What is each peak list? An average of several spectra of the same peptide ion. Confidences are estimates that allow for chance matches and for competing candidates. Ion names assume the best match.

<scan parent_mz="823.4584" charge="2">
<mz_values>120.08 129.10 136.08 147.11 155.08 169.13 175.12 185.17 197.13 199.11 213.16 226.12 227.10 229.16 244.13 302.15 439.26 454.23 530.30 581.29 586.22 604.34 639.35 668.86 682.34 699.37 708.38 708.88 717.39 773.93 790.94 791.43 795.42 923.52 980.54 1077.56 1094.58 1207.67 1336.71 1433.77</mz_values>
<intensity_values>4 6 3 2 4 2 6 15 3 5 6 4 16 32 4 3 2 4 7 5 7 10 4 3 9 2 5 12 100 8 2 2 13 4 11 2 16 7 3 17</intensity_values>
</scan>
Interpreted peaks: 120.08 immonium F, 175.12 y1, 185.17 a2, 199.11 int(PE-28), 213.16 b2, 227.10 int(PE), 439.26 b4, 454.23 int(PELN), 581.29 y5, 604.34 y11^2, 639.35 int(PELNGK), 668.86 y12^2, 682.34 y6, 708.38 y13-18^2, 708.88 y13-17^2, 717.39 y13^2, 773.93 y14^2, 795.42 y7, 923.52 y8, 980.54 y9, 1077.56 y10-17, 1094.58 y10, 1207.67 y11, 1336.71 y12, 1433.77 y13
Leading candidate: VLPELNGKLTGMAFR
Confidence: 0.99
Alternative assignments: n/a
Formula: C74H124N20O20S; Bond coverage: 11 of 14; From protein: Glyceraldehyde-3-phosphate dehydrogenase A (gapA, P0A9B2); Location: 218-232; Protein's organism: Escherichia coli; Order not fixed by the main ion series: G11-F14

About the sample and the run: The sample comes from Escherichia coli. These are HCD spectra.